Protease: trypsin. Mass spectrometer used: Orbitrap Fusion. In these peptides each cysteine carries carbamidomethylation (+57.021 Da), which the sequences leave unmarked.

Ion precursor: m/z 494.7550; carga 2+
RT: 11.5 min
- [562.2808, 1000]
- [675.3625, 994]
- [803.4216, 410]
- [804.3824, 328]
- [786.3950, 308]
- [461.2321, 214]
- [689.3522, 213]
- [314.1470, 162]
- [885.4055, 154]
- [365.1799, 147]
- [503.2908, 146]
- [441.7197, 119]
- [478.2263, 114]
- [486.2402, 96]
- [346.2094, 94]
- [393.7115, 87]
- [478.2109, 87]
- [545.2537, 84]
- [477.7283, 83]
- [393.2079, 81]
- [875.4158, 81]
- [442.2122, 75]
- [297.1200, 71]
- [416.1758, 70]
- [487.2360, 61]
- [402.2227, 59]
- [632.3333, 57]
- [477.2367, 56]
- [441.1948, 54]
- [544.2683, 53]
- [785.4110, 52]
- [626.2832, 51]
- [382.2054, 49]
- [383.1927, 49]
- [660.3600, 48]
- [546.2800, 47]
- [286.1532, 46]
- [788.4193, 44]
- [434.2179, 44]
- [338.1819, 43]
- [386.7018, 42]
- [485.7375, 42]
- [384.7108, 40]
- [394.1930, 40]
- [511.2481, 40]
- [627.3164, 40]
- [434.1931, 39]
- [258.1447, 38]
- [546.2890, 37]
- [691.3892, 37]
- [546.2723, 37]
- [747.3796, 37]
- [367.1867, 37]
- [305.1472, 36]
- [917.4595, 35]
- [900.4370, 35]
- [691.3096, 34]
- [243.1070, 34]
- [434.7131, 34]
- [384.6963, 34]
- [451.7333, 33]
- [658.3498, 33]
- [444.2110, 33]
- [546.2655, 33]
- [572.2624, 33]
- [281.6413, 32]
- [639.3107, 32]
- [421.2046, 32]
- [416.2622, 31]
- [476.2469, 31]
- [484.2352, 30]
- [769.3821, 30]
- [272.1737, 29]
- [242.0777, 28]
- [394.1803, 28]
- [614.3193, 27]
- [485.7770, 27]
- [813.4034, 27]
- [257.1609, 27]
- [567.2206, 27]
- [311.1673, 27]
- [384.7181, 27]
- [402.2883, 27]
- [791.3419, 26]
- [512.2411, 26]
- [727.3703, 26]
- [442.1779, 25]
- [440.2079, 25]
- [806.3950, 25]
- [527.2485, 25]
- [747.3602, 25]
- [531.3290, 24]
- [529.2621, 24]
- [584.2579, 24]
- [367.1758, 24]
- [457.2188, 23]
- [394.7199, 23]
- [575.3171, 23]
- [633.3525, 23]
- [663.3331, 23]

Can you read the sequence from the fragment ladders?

Precursor record: m/z 494.7550 | charge 2+ | neutral mass 987.495 Da.

y-ion ladder, read starting at the C-terminus, from H2O plus a proton (19.018):
y 346.2094: +327.1916 = residues left unassigned
y 461.2321: +115.0227 = D
y 562.2808: +101.0487 = T
y 675.3625: +113.0817 = L/I
y 803.4216: +128.0591 = Q
y 917.4595: +114.0379 = N
The whole peptide (MH+) lies 71.04 above the last y ion, matching A

Reading, N- to C-terminus: ANQLTD[327.1916 Da] (unresolved stretches are given as masses). Any L could be I.

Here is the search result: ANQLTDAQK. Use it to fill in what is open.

AQK weighs 327.191, for the gap of 327.1916.
Whole peptide: calculated 987.499 Da, measured 987.495.

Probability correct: 0.99
Labelled peaks: 243.1070 is internal NQ; 257.1609 is y2-H2O; 258.1447 is y2-NH3; 281.6413 is y5++; 286.1532 is a3; 297.1200 is b3-NH3; 314.1470 is b3; 338.1819 is y6++; 346.2094 is y3; 393.2079 is y7-H2O++; 402.2227 is y7++; 416.1758 is internal TDAQ; 444.2110 is y4-NH3; 461.2321 is y4; 486.2402 is precursor-NH3++; 511.2481 is b5-NH3; 544.2683 is y5-H2O; 545.2537 is y5-NH3; 562.2808 is y5; 626.2832 is b6-NH3; 658.3498 is y6-NH3; 675.3625 is y6; 785.4110 is y7-H2O; 786.3950 is y7-NH3; 803.4216 is y7; 900.4370 is y8-NH3; 917.4595 is y8
Probable co-eluting peptide: NADGESLQR (2+), giving 416.2622 is y3; 503.2908 is y4; 632.3333 is y5; 689.3522 is y6; 804.3824 is y7; 875.4158 is y8